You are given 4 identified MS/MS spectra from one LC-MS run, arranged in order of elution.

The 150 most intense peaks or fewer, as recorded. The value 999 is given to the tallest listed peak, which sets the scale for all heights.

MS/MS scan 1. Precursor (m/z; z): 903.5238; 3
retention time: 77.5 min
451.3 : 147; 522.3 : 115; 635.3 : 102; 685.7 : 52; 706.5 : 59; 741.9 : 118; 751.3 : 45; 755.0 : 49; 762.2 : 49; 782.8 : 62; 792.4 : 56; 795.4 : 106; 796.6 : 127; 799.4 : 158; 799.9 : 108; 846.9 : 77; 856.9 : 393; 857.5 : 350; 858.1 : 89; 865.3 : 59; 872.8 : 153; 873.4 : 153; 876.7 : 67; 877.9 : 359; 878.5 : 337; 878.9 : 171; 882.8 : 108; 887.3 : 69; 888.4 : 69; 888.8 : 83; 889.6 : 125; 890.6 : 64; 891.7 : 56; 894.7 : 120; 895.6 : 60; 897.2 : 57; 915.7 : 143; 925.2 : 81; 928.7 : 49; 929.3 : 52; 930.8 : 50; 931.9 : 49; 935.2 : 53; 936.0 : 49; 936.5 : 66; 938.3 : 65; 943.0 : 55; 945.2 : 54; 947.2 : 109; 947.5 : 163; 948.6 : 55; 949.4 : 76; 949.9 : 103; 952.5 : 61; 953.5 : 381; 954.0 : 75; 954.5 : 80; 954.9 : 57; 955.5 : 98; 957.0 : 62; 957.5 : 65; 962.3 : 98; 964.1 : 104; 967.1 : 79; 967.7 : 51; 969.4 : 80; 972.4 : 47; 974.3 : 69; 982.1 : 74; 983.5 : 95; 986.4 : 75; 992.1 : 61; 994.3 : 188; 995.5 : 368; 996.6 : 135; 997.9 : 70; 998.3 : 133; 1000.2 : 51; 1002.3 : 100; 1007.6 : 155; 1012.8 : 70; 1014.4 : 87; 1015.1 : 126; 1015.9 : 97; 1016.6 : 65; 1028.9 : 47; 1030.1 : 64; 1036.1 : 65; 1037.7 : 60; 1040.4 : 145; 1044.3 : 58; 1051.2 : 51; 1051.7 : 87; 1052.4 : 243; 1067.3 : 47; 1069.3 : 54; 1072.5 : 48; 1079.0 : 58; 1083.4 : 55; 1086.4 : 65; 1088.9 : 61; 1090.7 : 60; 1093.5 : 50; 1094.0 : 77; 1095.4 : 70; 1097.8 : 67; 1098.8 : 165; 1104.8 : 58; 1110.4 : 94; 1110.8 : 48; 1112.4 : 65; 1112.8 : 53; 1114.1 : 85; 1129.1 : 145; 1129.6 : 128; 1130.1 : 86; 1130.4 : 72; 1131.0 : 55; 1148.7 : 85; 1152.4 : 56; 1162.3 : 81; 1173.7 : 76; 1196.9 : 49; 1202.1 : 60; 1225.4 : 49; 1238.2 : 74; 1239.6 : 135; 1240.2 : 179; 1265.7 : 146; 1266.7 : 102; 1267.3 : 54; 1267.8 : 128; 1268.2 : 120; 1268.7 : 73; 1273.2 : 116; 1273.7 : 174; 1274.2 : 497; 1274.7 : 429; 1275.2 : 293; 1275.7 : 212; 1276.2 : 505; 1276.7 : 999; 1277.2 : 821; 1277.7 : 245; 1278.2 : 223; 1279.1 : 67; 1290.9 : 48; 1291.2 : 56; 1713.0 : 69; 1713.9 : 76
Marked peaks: y1+ at 451.3, y2+ at 522.3, y3+ at 635.3, y4+ at 795.4, y5+ at 894.7, y6+ at 995.5, y7+ at 1110.8, y12++ at 877.9, b3+ at 953.5, b7++ at 741.9, b8++ at 799.4, b9+ at 1713.0, b9++ at 856.9, b14++ at 1129.1, y5+ isotope at 895.6, y6+ isotope at 996.6, b9+ isotope at 1713.9
Shortlist:
1. [+304.2071]-TK[+304.2071]DLLFRDDTVC[+57.0215]LAK[+304.2071] with an M+1 precursor (prob. 99%)

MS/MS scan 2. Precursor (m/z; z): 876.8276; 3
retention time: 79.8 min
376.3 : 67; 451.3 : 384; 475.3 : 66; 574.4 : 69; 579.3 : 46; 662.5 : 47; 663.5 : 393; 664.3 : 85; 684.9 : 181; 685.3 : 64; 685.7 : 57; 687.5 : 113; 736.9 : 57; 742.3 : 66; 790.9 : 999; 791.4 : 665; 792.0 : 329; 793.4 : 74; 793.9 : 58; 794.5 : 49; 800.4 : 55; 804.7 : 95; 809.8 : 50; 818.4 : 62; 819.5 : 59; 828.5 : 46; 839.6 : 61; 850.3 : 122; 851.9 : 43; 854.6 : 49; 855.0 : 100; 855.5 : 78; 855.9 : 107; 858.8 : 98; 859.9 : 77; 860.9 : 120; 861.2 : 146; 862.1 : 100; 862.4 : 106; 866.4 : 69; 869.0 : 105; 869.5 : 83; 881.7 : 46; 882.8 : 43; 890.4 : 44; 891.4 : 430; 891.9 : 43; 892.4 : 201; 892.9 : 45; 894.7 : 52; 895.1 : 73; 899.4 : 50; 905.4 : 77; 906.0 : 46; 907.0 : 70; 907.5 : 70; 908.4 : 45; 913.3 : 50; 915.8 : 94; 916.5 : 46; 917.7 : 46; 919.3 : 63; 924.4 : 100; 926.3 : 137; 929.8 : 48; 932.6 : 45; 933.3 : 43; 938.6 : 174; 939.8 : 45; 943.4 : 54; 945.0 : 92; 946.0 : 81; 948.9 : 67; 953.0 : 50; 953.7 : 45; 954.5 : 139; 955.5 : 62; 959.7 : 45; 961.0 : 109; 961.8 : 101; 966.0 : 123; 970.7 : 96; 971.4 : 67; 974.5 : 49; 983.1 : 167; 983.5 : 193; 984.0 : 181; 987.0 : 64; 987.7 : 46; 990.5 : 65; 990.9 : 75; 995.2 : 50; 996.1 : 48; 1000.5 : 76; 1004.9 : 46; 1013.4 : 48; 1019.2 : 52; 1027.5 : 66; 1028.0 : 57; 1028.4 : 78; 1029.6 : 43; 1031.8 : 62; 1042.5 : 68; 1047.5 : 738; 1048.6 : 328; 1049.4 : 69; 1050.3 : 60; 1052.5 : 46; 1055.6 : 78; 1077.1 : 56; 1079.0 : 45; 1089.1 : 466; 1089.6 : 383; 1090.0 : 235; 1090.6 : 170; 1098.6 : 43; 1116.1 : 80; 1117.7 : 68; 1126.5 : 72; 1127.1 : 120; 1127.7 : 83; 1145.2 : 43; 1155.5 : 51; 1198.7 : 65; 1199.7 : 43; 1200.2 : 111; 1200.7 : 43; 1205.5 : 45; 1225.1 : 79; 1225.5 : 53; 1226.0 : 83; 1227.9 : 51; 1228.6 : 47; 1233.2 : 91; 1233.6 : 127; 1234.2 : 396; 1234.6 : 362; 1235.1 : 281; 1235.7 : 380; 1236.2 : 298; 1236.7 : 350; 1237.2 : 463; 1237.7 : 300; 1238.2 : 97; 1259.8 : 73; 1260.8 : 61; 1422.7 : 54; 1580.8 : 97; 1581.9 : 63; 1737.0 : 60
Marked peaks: y1+ at 451.3, y3+ at 663.5, y5+ at 891.4, y6+ at 990.5, y7+ at 1047.5, y9+ at 1259.8, y11++ at 736.9, y17++ at 1077.1, y18++ at 1127.1, b1+ at 376.3, b2+ at 475.3, b3+ at 574.4, b4+ at 687.5, b5+ at 818.4, b7+ at 1042.5, b8+ at 1155.5, b10++ at 684.9, b12+ at 1580.8, b12++ at 790.9, b14+ at 1737.0, b14++ at 869.0, b16++ at 983.5, b18++ at 1089.1, a8+ at 1127.7, y3+ isotope at 664.3, y7+ isotope at 1048.6, y9+ isotope at 1260.8, b12+ isotope at 1581.9
Shortlist:
1. [+304.2071]-AVVLMSHLGRPDGVPMPDK[+304.2071] with an M+1 precursor (prob. 99%)

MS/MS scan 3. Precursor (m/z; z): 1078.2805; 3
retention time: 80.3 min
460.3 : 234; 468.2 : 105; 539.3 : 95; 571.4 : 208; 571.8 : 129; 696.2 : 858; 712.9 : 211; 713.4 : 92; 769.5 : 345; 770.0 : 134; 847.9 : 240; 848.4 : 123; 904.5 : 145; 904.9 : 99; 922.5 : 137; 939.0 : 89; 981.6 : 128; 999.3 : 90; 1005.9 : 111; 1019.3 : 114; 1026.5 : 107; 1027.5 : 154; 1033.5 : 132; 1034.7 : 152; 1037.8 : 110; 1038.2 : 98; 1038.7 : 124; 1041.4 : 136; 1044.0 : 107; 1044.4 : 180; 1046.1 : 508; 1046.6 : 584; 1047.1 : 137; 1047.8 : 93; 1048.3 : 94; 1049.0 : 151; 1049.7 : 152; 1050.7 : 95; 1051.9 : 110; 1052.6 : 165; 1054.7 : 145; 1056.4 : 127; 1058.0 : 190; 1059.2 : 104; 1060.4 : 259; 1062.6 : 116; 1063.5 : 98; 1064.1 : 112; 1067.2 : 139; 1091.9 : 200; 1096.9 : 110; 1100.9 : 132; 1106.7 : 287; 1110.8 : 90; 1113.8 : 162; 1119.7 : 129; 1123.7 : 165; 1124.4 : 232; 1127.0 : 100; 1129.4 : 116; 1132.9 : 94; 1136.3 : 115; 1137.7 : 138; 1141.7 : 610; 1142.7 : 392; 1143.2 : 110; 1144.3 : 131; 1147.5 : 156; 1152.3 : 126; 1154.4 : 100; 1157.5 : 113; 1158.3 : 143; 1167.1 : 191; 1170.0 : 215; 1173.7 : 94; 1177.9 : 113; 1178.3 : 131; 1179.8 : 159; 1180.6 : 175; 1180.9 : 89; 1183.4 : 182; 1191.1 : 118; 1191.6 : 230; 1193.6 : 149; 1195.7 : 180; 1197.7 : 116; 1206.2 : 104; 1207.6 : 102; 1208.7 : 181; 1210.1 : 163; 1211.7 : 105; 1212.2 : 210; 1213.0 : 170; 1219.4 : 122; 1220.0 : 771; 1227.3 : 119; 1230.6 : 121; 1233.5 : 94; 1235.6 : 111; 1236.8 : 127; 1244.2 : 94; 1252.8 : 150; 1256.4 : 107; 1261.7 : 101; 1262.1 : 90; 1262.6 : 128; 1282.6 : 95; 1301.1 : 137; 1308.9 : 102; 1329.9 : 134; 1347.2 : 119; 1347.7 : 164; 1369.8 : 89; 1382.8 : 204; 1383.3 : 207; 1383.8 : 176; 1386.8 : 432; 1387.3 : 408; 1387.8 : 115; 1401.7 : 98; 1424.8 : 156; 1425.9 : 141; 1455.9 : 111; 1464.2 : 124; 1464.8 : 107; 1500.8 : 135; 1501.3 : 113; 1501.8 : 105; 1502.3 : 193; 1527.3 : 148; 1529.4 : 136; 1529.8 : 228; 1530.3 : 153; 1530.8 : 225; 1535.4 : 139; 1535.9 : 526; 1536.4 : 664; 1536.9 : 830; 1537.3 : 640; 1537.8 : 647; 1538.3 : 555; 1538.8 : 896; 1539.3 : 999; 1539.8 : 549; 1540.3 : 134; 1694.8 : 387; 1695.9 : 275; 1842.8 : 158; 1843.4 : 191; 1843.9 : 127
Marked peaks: y4+ at 460.3, y8+ at 1207.6, y12+ at 1694.8, y12++ at 847.9, y13++ at 904.5, y16++ at 1046.1, y19++ at 1347.2, y20++ at 1382.8, b1+ at 468.2, b2+ at 539.3, b5+ at 1141.7, b5++ at 571.4, b8+ at 1424.8, b8++ at 712.9, b9++ at 769.5, b17++ at 1386.8, b20++ at 1529.4, b5-H2O+ at 1123.7, b5+ isotope at 1142.7, b8+ isotope at 1425.9, y12+ isotope at 1695.9
Shortlist:
1. [+304.2071]-YAGLK[+304.2071]PGELPTC[+57.0215]ESLK[+304.2071]DTIAR with an M+1 precursor (prob. 90%)

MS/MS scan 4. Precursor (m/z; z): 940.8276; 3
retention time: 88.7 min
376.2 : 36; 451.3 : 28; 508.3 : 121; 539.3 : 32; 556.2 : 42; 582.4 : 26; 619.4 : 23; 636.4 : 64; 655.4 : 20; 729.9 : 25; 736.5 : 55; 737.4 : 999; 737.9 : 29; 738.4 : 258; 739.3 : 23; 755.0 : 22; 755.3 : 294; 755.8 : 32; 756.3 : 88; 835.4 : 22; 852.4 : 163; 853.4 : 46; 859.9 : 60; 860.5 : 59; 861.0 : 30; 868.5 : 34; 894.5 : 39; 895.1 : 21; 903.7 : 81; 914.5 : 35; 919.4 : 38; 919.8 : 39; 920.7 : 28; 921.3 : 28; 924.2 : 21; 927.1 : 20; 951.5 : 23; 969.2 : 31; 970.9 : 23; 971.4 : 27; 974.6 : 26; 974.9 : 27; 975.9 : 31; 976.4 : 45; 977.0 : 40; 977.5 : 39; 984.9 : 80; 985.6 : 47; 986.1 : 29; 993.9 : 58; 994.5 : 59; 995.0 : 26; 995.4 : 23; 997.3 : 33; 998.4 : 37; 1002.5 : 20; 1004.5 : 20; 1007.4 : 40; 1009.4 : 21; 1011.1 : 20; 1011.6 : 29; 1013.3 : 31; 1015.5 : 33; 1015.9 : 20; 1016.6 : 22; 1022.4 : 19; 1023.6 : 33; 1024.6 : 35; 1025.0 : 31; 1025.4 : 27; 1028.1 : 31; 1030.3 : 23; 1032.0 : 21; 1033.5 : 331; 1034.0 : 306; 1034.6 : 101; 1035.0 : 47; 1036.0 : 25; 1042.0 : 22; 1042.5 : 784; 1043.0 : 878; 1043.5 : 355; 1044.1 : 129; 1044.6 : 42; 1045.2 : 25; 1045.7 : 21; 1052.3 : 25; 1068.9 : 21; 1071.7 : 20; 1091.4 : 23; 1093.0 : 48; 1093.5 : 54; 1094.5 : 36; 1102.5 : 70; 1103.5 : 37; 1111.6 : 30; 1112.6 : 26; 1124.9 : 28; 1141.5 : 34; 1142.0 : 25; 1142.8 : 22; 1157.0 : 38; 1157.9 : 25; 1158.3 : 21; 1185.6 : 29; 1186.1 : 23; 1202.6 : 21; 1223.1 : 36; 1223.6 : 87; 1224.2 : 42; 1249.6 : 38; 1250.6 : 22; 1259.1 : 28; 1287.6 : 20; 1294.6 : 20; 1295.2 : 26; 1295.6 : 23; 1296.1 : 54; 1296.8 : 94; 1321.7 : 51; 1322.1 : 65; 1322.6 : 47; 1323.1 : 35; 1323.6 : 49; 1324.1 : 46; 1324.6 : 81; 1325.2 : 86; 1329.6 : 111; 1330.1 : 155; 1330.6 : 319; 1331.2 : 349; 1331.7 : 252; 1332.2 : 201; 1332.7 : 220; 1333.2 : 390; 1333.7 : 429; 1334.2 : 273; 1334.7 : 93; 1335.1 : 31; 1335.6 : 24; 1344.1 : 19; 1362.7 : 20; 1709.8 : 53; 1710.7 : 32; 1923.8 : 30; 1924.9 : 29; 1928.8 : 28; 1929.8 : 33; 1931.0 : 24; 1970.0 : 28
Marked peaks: y1+ at 451.3, y2+ at 508.3, y3+ at 636.4, y4+ at 737.4, y5+ at 852.4, y6+ at 1015.5, y7+ at 1102.5, y8+ at 1249.6, y9+ at 1362.7, y12+ at 1709.8, y15++ at 1033.5, y18++ at 1223.6, b1+ at 376.2, b2+ at 539.3, b4+ at 755.3, b5+ at 868.5, b7+ at 1111.6, b13++ at 903.7, b14++ at 984.9, b15++ at 1043.0, y5+ isotope at 853.4, y7+ isotope at 1103.5, b7+ isotope at 1112.6, y8+ isotope at 1250.6, y12+ isotope at 1710.7
Shortlist:
1. [+304.2071]-AYTDLSRPYSLFSYN[+0.9840]TQGK[+304.2071] (prob. 98%)

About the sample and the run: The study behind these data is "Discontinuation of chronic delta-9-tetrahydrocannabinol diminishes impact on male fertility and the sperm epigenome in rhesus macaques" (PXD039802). Sampled organism(s): Macaca mulatta. Experimental condition: run type: fraction series; material: seminal fluid; mixed conditions: pre-THC, moderate THC, heavy THC and post-discontinuation samples plus pooled reference. Cleaved with trypsin. Acquisition was done on Orbitrap Fusion. The fragment scans are low resolution (about ±0.5 m/z).